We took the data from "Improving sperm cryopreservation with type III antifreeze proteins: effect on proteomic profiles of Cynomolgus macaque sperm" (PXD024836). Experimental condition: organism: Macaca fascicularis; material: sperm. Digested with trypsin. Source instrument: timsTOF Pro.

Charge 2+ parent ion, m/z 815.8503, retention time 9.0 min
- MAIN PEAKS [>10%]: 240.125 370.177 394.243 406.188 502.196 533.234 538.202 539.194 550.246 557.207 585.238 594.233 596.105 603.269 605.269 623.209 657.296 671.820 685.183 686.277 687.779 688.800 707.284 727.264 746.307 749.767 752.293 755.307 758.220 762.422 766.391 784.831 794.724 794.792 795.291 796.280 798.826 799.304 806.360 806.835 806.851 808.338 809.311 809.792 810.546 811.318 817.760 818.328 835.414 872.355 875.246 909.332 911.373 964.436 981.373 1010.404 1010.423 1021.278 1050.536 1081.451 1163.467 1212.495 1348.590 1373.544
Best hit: KEYEATLEEC(cam)C(cam)AK, probability 99%
Elemental formula: C67H107N17O26S2; Calculated mass: 1629.7015 Da; Precursor error: -9.4 ppm; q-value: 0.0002; Precursor neutral mass: 1629.686 Da; Termini: one end was not made by the enzyme
Fragment ions: 538.20 -> y4, 550.25 -> b4, 603.27 -> b5-H2O, 707.28 -> b11++, 796.28 -> y6, 806.85 -> prec-H2O++, 835.41 -> b7, 964.44 -> b8, 1010.42 -> y8, 1081.45 -> y9, 1373.54 -> y11